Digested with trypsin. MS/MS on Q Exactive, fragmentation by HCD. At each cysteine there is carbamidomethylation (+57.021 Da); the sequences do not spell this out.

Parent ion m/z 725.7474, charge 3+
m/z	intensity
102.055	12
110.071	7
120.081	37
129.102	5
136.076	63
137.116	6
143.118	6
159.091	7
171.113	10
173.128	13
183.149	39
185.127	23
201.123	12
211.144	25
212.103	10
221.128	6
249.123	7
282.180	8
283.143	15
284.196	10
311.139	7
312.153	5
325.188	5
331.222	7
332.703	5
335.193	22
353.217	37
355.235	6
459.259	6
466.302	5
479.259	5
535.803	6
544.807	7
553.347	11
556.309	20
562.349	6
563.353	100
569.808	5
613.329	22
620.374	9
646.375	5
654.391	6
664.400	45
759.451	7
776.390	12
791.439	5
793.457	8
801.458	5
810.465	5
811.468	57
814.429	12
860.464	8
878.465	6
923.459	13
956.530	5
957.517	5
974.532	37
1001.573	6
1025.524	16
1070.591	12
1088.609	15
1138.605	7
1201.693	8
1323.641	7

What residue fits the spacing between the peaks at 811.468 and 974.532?
The gap equals 163.064 and corresponds to tyrosine (Y), which has a residue mass of 163.063.

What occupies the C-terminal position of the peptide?
Arginine, R.

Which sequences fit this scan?
LPPK(+8.01)VESLESLYFTPIPAR(+10.01)
Certainty: high, 99%

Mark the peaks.
102.055 (Imm-E) | 120.081 (Imm-F) | 136.076 (Imm-Y) | 173.128 (int. SL-CO) | 183.149 (a2) | 185.127 (y1) | 201.123 (int. SL) | 211.144 (b2) | 221.128 (int. FT-CO) | 249.123 (int. FT) | 282.180 (y5 2+) | 283.143 (int. YF-CO) | 311.139 (int. YF) | 331.222 (int. PPK(+8.01)) | 332.703 (y6 2+) | 353.217 (y3) | 459.259 (int. FTPI) | 466.302 (y4) | 479.259 (y8-NH3 2+) | 535.803 (b10-H2O 2+) | 544.807 (b10 2+) | 563.353 (y5) | 664.400 (y6) | 759.451 (b7) | 793.457 (y7-H2O) | 811.468 (y7) | 956.530 (y8-H2O) | 974.532 (y8) | 1001.573 (b9) | 1070.591 (b10-H2O) | 1088.609 (b10) | 1201.693 (b11)

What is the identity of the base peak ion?
m/z 563.353 is due to y5, that is, the last 5 residues (PIPAR), charge 1+.

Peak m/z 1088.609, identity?
m/z 1088.609 is identified as b10, representing the first 10 residues (LPPKVESLES), charge 1+.

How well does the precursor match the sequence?
Expected m/z 725.7441; deviation +4.5 ppm.